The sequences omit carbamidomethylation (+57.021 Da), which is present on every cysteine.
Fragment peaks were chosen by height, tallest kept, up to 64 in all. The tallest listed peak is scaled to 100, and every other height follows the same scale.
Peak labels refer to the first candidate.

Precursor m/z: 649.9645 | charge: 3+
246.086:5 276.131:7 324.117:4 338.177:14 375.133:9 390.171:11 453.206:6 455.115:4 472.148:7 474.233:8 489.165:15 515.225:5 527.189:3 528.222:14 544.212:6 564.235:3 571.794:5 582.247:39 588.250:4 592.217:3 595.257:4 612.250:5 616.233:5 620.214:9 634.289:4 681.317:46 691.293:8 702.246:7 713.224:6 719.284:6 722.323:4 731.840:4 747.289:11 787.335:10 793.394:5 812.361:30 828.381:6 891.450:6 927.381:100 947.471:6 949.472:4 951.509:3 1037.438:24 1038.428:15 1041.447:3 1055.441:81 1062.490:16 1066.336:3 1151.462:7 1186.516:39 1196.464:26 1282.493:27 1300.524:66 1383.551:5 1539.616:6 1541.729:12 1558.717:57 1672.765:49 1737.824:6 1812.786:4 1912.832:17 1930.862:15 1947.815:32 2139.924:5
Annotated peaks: 793.394 [y6], 947.471 [y8], 474.233 [y8 2+], 1062.490 [y9], 1558.717 [y14], 1672.765 [y15], 276.131 [b2], 390.171 [b3], 787.335 [b7], 338.177 [y3-NH3], 722.323 [y13-H2O 2+], 1541.729 [y14-NH3], 828.381 [y15-NH3 2+], 1041.447 [b10-NH3]
Top hit: FQNPENGVDGPFQYAHK
Estimated confidence: fairly confident
Lower-ranked matches: nothing close
Mods: none | Theoretical neutral mass: 1946.8911 Da | Share of listed intensity explained: 21% | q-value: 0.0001 | Organism: Periconia digitata | Neutral mass: 1946.872 Da | Order not shown by the fragments: F1-Q2, P4-G7, G10-P11, F12-K17
Further peaks fit a co-eluting peptide: NMQDMVEDYR (2+), giving 453.206 [y3], 582.247 [y4], 620.214 [b5], 681.317 [y5], 719.284 [b6], 927.381 [y7], 1055.441 [y8]

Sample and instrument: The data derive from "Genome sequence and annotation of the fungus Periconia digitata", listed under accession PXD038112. Organism of origin: Periconia digitata. Sample conditions: strain: Y3 (CNCM I-4278); material: mycelium. Enzyme: trypsin. Analysis was carried out on timsTOF Pro.